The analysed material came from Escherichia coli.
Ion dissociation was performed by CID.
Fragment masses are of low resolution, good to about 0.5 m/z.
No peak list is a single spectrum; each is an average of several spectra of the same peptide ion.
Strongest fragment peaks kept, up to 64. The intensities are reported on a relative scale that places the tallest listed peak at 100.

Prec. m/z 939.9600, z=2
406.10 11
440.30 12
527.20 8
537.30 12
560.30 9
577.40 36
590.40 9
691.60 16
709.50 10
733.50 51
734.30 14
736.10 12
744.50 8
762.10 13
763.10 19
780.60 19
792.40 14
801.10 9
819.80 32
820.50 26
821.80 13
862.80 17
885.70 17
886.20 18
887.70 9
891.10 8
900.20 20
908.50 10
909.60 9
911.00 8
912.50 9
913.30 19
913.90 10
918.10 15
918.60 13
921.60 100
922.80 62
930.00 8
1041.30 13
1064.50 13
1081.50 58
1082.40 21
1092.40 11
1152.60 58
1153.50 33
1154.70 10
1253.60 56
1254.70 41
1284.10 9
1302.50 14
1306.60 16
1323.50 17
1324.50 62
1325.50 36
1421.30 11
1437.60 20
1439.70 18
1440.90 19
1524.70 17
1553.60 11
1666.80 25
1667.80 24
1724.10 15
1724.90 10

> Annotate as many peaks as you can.
440.30 y4, 577.40 y5, 733.50 y7, 820.50 y8, 921.60 y9, 1081.50 y10, 1152.60 y11, 1253.60 y12, 1324.50 y13, 1437.60 y14, 1524.70 y15, 763.10 y15++, 819.80 y16++, 1302.50 b14, 1439.70 b15, 1553.60 b16, 1666.80 b17, 560.30 y5-NH3, 1064.50 y10-NH3, 1306.60 y13-H2O, 537.30 b6-H2O, 709.50 b8-H2O, 780.60 b9-H2O, 527.20 a6, 1082.40 y10 isotope, 1153.50 y11 isotope, 1254.70 y12 isotope, 1325.50 y13 isotope, 1667.80 b17 isotope

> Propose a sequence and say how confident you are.
GPSISIATAC(cam)TSGVHNIGH (prob. 0.99)

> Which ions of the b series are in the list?
b14, b15, b16 and b17.

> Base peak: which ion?
The signal at m/z 921.60 is annotated y9: the last 9 residues (TSGVHNIGH), charge 1+.